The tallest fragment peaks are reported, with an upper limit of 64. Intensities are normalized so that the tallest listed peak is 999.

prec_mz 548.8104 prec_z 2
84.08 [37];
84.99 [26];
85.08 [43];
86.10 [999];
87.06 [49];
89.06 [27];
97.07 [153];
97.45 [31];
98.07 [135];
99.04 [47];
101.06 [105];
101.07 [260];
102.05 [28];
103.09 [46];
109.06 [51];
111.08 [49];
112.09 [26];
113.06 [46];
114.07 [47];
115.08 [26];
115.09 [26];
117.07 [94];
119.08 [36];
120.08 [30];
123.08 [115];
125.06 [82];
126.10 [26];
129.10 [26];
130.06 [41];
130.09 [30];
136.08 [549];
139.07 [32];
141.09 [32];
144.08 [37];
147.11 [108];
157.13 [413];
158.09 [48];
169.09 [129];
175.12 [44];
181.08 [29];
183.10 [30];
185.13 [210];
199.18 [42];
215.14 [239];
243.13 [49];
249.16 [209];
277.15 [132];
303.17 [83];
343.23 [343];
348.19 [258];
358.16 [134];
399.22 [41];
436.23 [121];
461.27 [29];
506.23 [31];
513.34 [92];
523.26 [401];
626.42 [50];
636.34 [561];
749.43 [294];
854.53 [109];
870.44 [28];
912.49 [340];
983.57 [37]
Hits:
1. AIYLISGGFR (confidence 99%)
Monoisotopic mass: 1095.6077 Da
Precursor mass error: -1.3 ppm
Bond coverage: 6 of 9
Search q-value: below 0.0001
Protein: Glycerol-3-phosphate dehydrogenase [NAD(+)] (CHLRE_10g421700v5, A0A2K3D977)
Location: 190-199
Taxon: Chlamydomonas reinhardtii
Explained peaks: 175.12 -> y1, 436.23 -> y4, 523.26 -> y5, 636.34 -> y6, 749.43 -> y7, 912.49 -> y8, 185.13 -> b2, 348.19 -> b3, 461.27 -> b4, 158.09 -> y1-17, 506.23 -> y5-17, 157.13 -> a2, 249.16 -> internal IY-28, 277.15 -> internal IY, 86.10 -> imm(L/I), 112.09 -> imm(R-17), 120.08 -> imm(F), 136.08 -> imm(Y)

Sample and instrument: The sample material stems from Chlamydomonas reinhardtii. Sample conditions: material: soluble secretome of mating gametes; extract: SDS-PAGE gel slice, tryptic digest. The proteins had been digested by trypsin. Measurements were performed with Orbitrap Fusion as the instrument.